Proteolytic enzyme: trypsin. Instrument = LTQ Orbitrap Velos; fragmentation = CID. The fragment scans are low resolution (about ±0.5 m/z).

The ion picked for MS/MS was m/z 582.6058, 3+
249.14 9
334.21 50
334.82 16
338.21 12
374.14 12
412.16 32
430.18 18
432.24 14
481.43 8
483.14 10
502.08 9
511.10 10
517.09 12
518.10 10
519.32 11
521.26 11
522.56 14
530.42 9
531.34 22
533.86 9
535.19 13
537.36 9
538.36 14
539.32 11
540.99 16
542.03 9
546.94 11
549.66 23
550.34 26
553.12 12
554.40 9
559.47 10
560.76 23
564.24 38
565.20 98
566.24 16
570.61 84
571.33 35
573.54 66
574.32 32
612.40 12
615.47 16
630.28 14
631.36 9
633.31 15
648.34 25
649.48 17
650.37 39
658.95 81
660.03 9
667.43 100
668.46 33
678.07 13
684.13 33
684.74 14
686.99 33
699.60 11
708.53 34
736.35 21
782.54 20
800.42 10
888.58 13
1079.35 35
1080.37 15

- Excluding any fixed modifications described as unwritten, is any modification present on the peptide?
  No, there is none to report.

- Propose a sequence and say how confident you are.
  #1 DGGTVSMSNDDPPVVQK | 0.99

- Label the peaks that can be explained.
  667.43 → y6+
570.61 → y5+
658.95 → y12++
334.21 → y6++
1079.35 → b11+
708.53 → y13++
668.46 → y6+ 13C
686.99 → b14++
412.16 → b5-H2O+
648.34 → b7+
531.34 → b11-H2O++
736.35 → b15++
782.54 → y7+
430.18 → b5+
615.47 → y11++
1080.37 → b11+ 13C
630.28 → b7-H2O+
678.07 → b14-H2O++
517.09 → b6+
374.14 → y3+
800.42 → b16++

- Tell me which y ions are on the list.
  y3, y5, y6, y7, y11, y12 and y13.